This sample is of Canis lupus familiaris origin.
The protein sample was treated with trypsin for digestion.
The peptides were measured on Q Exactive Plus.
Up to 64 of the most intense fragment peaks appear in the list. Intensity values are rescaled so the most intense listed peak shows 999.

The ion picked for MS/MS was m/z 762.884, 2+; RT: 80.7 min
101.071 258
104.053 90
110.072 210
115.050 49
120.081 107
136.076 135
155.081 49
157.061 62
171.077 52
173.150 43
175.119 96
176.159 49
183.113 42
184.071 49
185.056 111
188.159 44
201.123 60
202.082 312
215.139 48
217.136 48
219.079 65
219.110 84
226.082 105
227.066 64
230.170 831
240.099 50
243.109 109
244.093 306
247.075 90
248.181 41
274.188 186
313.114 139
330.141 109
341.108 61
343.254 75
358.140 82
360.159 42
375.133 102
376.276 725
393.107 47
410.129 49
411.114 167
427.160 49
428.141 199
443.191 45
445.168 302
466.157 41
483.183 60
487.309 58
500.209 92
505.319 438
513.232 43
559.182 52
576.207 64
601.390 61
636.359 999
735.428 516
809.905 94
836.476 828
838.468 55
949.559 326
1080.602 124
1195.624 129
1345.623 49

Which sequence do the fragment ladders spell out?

At charge 2+, a precursor m/z of 762.884 gives a neutral mass of 1523.753 Da.

y-ion ladder, read starting at the C-terminus, from H2O plus a proton (19.018):
y1 376.276: +357.258 = K(+229.16)
y2 505.319: +129.043 = E
y3 636.359: +131.040 = M
y4 735.428: +99.069 = V
y5 836.476: +101.048 = T
y6 949.559: +113.083 = L/I
y7 1080.602: +131.043 = M
y8 1195.624: +115.022 = D
MH+ exceeds the last y ion by 329.14, corresponding to unidentified residues

Series: b; read from: N-terminus; start: a proton (1.007):
b2 202.082: +201.075 = maybe N + S; order not shown
b3 330.141: +128.059 = Q
b4 445.168: +115.027 = D
b5 576.207: +131.039 = M

Reading, N- to C-terminus: [201.075 Da]QDMLTVMEK[+229.1629] (unresolved stretches are given as masses). L stands for leucine or isoleucine, which have the same mass.

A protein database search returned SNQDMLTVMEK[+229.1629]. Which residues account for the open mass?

- SN: calculated 201.075, observed 201.075
The peptide's calculated mass is 1523.753 Da.

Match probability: 99%
Fragment assignments:
376.276  y1
505.319  y2
636.359  y3
735.428  y4
836.476  y5
949.559  y6
1080.602  y7
1195.624  y8
202.082  b2
330.141  b3
445.168  b4
576.207  b5
487.309  y2-H2O
184.071  b2-H2O
185.056  b2-NH3
313.114  b3-NH3
427.160  b4-H2O
428.141  b4-NH3
559.182  b5-NH3
183.113  int TV-H2O
201.123  int TV
215.139  int LT
219.079  int DM-CO
243.109  int NQ
244.093  int QD
247.075  int DM
360.159  int DML
375.133  int QDM
101.071  Q immonium
104.053  M immonium
230.170  intact tag